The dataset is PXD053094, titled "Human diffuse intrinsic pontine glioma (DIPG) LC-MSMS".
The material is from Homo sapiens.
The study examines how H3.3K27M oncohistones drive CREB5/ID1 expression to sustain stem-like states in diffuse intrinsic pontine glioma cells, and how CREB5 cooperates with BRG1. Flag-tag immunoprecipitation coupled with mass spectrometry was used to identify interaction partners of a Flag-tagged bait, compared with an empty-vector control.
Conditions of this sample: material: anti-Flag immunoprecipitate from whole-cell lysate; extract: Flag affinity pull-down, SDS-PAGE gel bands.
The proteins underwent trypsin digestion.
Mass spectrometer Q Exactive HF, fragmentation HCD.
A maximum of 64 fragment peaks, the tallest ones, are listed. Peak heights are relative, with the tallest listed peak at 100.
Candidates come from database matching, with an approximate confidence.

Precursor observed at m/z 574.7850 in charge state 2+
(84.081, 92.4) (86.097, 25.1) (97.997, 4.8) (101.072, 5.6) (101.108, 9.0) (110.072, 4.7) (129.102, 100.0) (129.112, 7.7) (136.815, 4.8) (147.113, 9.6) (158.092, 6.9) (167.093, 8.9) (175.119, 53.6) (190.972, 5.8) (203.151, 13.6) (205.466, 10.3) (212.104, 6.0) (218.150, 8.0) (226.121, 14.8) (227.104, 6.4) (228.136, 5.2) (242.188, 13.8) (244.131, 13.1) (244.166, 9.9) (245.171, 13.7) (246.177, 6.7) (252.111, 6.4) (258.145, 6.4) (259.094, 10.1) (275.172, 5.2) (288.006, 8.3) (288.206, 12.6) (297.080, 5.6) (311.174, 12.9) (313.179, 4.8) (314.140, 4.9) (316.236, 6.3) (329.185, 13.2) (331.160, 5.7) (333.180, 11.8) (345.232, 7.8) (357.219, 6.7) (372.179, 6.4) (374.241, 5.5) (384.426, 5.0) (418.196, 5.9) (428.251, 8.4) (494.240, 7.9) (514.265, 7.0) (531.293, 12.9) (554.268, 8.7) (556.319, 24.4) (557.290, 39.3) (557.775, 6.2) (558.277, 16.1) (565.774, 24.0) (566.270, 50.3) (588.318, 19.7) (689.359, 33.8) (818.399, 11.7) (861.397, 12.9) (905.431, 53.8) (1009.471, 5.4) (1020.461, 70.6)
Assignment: KDSETGENIR (secure)
Formula: C45H77N15O20
Precursor mass error: +7.4 ppm
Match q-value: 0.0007
Protein match: Stress-70 protein, mitochondrial (HSPA9, P38646)
Residues: 625-634
Neutral mass: 1147.555 Da
Order not shown by the fragments: E7-N8
Ion assignments: 84.08 [immonium K-NH3]; 86.10 [immonium L/I]; 101.11 [a1]; 129.11 [immonium R]; 158.09 [y1-NH3]; 175.12 [y1]; 226.12 [b2-H2O]; 227.10 [b2-NH3]; 228.14 [internal-NI]; 244.13 [b2]; 288.21 [y2]; 314.14 [b3-NH3]; 331.16 [b3]; 514.27 [y4-NH3]; 531.29 [y4]; 565.77 [precursor-H2O++]; 566.27 [precursor-NH3++]; 588.32 [y5]; 689.36 [y6]; 818.40 [y7]; 905.43 [y8]; 1020.46 [y9]